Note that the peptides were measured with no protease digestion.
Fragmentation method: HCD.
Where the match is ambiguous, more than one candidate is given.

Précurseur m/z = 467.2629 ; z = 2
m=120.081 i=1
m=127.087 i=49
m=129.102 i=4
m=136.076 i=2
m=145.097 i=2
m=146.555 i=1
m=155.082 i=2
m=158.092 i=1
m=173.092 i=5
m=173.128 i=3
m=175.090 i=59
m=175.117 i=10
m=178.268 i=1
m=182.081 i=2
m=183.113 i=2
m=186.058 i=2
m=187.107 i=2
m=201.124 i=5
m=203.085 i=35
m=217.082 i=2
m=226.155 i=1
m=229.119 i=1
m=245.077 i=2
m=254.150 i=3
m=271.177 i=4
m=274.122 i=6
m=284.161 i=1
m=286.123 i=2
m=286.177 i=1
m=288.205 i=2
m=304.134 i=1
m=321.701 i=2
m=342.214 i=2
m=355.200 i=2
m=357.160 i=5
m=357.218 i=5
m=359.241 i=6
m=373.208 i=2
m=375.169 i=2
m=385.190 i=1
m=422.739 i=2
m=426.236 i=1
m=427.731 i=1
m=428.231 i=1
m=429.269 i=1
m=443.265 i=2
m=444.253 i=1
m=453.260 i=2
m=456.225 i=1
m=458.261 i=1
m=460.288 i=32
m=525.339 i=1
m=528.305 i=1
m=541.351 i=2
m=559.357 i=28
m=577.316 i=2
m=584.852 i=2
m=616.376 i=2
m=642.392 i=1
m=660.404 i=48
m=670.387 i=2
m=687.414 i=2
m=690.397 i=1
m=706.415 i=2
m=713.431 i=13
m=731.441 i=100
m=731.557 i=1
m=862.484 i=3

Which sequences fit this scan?
AMATVTALR 0.99

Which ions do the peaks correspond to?
145.097: int(AT-CO)
155.082: int(AT-H2O)
158.092: y(1)-NH3
173.092: int(AT)
173.128: int(TV-CO)
175.090: a(2)
175.117: y(1)
183.113: int(TV-H2O)
201.124: int(TV)
203.085: b(2)
271.177: y(2)-NH3
274.122: b(3)
286.123: int(MAT-H2O)
286.177: int(TAL)
288.205: y(2)
304.134: int(MAT)
321.701: y(6)-H2O^2
342.214: y(3)-NH3
357.160: b(4)-H2O
357.218: y(7)-H2O^2
359.241: y(3)
373.208: int(ATVT)
375.169: b(4)
422.739: y(8)-H2O^2
443.265: y(4)-NH3
456.225: b(5)-H2O
458.261: parent-H2O^2
460.288: y(4)
541.351: y(5)-H2O
559.357: y(5)
642.392: y(6)-H2O
660.404: y(6)
713.431: y(7)-H2O
731.441: y(7)
862.484: y(8)

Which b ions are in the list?
b2, b3 and b4.

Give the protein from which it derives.
Fructose-bisphosphate aldolase C (ALDOC, P09972), residues 250 to 258 (not unique: other genes encoding it, 1).